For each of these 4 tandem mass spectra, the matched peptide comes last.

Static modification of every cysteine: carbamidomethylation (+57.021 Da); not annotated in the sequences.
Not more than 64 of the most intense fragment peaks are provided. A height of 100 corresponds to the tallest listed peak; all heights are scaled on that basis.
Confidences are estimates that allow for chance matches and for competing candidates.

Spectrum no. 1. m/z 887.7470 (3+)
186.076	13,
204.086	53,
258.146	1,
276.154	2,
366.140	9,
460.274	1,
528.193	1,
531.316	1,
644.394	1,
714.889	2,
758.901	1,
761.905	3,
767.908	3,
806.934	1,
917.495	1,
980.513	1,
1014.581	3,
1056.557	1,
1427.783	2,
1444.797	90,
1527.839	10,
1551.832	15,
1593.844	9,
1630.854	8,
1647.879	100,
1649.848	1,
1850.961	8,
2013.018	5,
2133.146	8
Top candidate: N(HexNAc2Hex5)STKQEILAALEK
Confidence in the match: probable, 90%
Modified residues: an N-glycan of composition HexNAc2Hex5 on N1 | Calculated monoisotopic mass: 2660.2162 Da | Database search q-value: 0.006 | Protein match: Prosaposin (PSAP, P07602) | Residues: 426-438 | Observed mass: 2660.219 Da
Matched peaks:
mz,ion
186.076,HexNAc-H2O oxonium
204.086,HexNAc oxonium
258.146,y2-H2O
276.154,y2
366.140,HexHexNAc oxonium
460.274,y4
528.193,Hex2HexNAc oxonium
531.316,y5
644.394,y6
1014.581,y9
1056.557,b10
1444.797,Y0
1647.879,Y1
1850.961,Y2
2013.018,Y3

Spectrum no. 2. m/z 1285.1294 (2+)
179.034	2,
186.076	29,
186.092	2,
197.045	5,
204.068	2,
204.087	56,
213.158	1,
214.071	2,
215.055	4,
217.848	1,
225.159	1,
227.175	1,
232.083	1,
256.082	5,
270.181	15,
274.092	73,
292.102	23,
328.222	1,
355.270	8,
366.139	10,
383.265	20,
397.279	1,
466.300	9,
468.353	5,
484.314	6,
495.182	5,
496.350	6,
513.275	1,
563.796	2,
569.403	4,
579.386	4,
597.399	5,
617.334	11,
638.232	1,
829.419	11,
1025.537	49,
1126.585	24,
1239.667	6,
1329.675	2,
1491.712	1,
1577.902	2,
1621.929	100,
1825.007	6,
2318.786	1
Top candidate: LGVLITPVPDAQAATR + O-linked sugar of composition HexNAc1Hex1NeuAc2 (+947.323 Da) (site open)
Confidence in the match: probable, 90%
Observed mass: 2568.244 Da
Matched peaks:
mz,ion
186.076,HexNAc-H2O oxonium
204.087,HexNAc oxonium
213.158,int(VL)
227.175,int(LI)
270.181,b3
274.092,NeuAc-H2O oxonium
292.102,NeuAc oxonium
328.222,int(LIT)
355.270,a4
366.139,HexHexNAc oxonium
383.265,b4
468.353,a5
496.350,b5
513.275,y10^2
563.796,y11^2
569.403,a6
579.386,b6-H2O
597.399,b6
617.334,y6
829.419,y8
1025.537,y10
1126.585,y11
1239.667,y12
1621.929,Y0
1825.007,Y1

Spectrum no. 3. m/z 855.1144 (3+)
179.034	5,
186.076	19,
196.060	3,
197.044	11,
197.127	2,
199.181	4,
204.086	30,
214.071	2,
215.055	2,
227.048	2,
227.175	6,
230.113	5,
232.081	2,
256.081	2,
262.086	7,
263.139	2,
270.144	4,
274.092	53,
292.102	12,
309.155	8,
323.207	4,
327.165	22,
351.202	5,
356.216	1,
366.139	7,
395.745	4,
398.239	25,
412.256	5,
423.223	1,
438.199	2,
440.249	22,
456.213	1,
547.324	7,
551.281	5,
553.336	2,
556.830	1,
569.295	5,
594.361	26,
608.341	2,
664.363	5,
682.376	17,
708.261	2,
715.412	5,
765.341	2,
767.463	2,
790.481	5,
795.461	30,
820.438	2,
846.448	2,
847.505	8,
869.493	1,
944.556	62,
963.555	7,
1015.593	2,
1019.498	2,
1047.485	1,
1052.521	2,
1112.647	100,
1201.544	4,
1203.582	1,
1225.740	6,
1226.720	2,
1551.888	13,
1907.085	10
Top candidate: ILEPT(O-HexNAc1Hex1NeuAc1)QIPAPGPVPVPGPK
Confidence in the match: probable, 90%
Modified residues: O-linked sugar of composition HexNAc1Hex1NeuAc1 on T5 | Calculated monoisotopic mass: 2562.3204 Da | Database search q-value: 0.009 | Protein match: Isoform 1 of Ecto-ADP-ribosyltransferase 3 (ART3, Q13508-2) | Residues: 316-334 | Observed mass: 2562.321 Da
Matched peaks:
mz,ion
186.076,HexNAc-H2O oxonium
197.127,int(PV)
199.181,a2
204.086,HexNAc oxonium
227.175,b2
230.113,int(TQ)
274.092,NeuAc-H2O oxonium
292.102,NeuAc oxonium
309.155,int(PTQ-H2O)
327.165,int(PTQ)
351.202,int(PGPV)
356.216,b3
366.139,HexHexNAc oxonium
395.745,y8^2
398.239,y4
440.249,int(PTQI)
547.324,int(PGPVPV)
556.830,y12^2
594.361,y6
608.341,int(PTQIPA)
664.363,b6-H2O
682.376,b6
767.463,a7
790.481,y8
795.461,b7
847.505,y9
944.556,y10
963.555,b9
1015.593,y11
1112.647,y12
1225.740,y13
1551.888,y16
1907.085,Y0

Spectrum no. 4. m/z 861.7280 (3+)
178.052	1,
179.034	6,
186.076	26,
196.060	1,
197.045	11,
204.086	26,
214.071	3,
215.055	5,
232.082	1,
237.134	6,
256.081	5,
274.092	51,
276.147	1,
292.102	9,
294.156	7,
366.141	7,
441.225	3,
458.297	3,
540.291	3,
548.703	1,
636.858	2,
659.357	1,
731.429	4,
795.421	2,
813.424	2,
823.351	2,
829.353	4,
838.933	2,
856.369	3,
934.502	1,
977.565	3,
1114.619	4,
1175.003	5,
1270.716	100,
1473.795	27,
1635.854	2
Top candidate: GVHFVTTAPTLK + O-linked sugar of composition HexNAc2Hex2NeuAc2 (+1312.455 Da) (site open)
Confidence in the match: probable, 90%
Observed mass: 2582.162 Da
Matched peaks:
mz,ion
186.076,HexNAc-H2O oxonium
204.086,HexNAc oxonium
237.134,int(VH)
274.092,NeuAc-H2O oxonium
276.147,b3-H2O
292.102,NeuAc oxonium
294.156,b3
366.141,HexHexNAc oxonium
441.225,b4
458.297,y4
540.291,b5
731.429,y7
795.421,b8-H2O
813.424,b8
977.565,y9
1114.619,y10
1270.716,Y0
1473.795,Y1

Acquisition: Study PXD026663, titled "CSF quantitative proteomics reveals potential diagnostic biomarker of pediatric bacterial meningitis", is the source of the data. This one is from Homo sapiens. Label-free proteomics of cerebrospinal fluid from children with bacterial meningitis, viral meningitis and non-infected hospital controls. The aim is to find proteins that distinguish bacterial meningitis from the other groups as diagnostic biomarkers. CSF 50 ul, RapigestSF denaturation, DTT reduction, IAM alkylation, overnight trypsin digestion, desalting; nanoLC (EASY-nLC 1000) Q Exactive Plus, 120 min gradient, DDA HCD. Proteins were cut into peptides with trypsin. The software merged each recognised isotope cluster into one peak at charge 1.